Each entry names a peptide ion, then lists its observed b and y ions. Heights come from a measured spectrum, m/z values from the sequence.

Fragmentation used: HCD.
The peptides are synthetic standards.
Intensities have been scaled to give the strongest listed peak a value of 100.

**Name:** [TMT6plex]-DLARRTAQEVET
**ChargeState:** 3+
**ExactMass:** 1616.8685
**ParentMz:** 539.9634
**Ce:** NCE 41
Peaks
635.8569[100] "b9++"
120.0655[69] "y1"
345.1971[69] "b1"
507.3063[33] "b7++"
571.3356[25] "b8++"
637.3466[15] "y11++"
685.3911[12] "b10++"
458.2812[10] "b2"
421.2639[8] "b5++"
545.2860[8] "y9++"
749.9124[8] "b11++"
343.2133[6] "b4++"
529.3184[6] "b3"
249.1081[4] "y2"
471.7878[2] "b6++"

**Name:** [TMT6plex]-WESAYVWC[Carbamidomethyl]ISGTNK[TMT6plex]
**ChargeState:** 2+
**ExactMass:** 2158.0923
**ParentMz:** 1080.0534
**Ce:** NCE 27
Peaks
965.4930[100] "b6"
735.4199[79] "y5"
866.4246[75] "b5"
545.2921[73] "b2"
1194.6139[71] "y8"
703.3613[58] "b4"
1008.5345[54] "y7"
416.2495[48] "b1"
376.2757[45] "y1"
648.3878[41] "y4"
632.3242[34] "b3"
1151.5723[31] "b7"
848.5039[28] "y6"
490.3187[26] "y2"
1293.6823[21] "y9"
591.3663[13] "y3"
1456.7456[12] "y10"
1311.6029[11] "b8"
1614.8147[11] "y12"
1424.6870[10] "b9"
1511.7190[7] "b10"
1669.7882[4] "b12"
1743.8573[4] "y13"
1527.7827[3] "y11"

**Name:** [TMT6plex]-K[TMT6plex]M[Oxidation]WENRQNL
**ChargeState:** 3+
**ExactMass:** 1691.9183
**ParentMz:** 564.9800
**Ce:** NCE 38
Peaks
644.3475[100] "y5"
294.2177[69] "b1++"
525.2963[54] "b4++"
582.3178[38] "b5++"
773.3900[38] "y6"
367.7354[31] "b2++"
460.7751[31] "b3++"
132.1019[23] "y1"
246.1448[23] "y2"
959.4694[23] "y7"
530.3045[15] "y4"
660.3683[15] "b6++"
374.2034[8] "y3"
587.4281[8] "b1"

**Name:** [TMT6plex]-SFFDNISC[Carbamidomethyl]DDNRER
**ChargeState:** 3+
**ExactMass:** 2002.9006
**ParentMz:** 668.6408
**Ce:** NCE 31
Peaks
639.7782[100] "y10++"
287.6564[76] "y4++"
726.3660[69] "b4"
840.4089[58] "b5"
345.1699[45] "y5++"
915.4017[42] "b13++"
175.1190[24] "y1"
1430.6096[19] "b10"
1315.5826[14] "b9"
526.2147[13] "y8++"
611.3391[13] "b3"
844.3601[11] "y13++"
464.2707[10] "b2"
953.4930[10] "b6"
317.2022[9] "b1"
850.8804[7] "b12++"
482.6987[4] "y7++"
304.1616[3] "y2"
402.6834[3] "y6++"
574.3056[3] "y4"
582.7567[3] "y9++"
689.3325[3] "y5"
770.8259[3] "y12++"
1040.5250[3] "b7"
1051.4221[3] "y8"